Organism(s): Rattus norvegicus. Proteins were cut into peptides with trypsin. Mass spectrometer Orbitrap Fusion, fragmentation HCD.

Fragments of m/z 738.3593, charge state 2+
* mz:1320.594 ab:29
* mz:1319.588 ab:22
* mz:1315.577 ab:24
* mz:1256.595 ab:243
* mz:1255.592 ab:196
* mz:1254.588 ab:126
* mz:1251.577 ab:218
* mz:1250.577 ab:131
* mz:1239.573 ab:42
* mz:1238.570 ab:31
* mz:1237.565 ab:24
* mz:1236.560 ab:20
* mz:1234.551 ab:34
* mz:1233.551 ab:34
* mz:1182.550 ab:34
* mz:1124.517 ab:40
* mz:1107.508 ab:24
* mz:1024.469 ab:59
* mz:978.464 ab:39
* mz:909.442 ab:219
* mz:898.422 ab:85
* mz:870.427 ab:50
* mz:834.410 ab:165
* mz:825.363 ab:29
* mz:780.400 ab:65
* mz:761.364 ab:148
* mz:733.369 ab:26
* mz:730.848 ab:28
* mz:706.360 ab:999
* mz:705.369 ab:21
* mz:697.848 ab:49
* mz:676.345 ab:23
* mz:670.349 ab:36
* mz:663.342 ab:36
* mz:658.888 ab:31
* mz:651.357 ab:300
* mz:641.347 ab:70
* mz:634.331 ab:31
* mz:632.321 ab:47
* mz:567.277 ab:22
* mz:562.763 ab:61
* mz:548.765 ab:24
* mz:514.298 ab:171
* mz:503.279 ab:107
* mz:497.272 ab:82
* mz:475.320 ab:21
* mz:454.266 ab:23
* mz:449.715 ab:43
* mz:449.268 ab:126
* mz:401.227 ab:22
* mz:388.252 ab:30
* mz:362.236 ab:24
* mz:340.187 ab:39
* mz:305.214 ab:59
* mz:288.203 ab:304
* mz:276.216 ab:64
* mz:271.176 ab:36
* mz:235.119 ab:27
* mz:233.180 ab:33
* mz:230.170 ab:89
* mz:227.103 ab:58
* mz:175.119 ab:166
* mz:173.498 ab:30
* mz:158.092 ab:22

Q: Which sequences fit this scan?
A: {"[TMTpro]-M[Oxidation]DEEHPELR": "almost certain, 99%"}

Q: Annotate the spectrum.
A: y1-NH3+ (158.092); y1+ (175.119); y2-NH3+ (271.176); y2+ (288.203); tag ion (305.214); int PEL (340.187); y4-NH3+ (497.272); b2-CH4SO+ (503.279); y4+ (514.298); b2+ (567.277); b3-CH4SO+ (632.321); y5-NH3+ (634.331); y5+ (651.357); precursor-CH4SO++ (706.360); b4-CH4SO+ (761.364); y6+ (780.400); b4+ (825.363); b5-CH4SO+ (898.422); y7+ (909.442); y8+ (1024.469); b7-CH4SO+ (1124.517)

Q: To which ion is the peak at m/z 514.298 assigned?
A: The identity of the m/z 514.298 peak is y4+: the last 4 residues (PELR), charge 1+.